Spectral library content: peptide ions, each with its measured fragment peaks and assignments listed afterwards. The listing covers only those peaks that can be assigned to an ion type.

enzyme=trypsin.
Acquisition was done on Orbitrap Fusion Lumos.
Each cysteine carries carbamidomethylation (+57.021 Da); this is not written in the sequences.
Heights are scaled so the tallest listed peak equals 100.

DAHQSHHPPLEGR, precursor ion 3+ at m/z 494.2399
110.071/32.7 H immonium;159.076/4.1 a2;175.119/2.7 y1
225.097/3.1 int. SH;232.140/5.3 y2;266.123/2.5 int. HQ
286.162/13.6 y5²⁺;324.129/4.7 b3;407.170/3.0 b7²⁺
452.187/4.8 b4;455.900/2.6 y12³⁺;474.268/3.1 y4
539.219/6.7 b5;570.283/3.8 y10-H2O²⁺;571.319/32.1 y5
648.288/4.3 a6;658.274/4.8 b6-H2O;668.370/100.0 y6
676.282/11.2 b6;785.344/3.4 a7;813.336/4.1 b7
1294.640/7.2 y11
Posterior probability: 0.99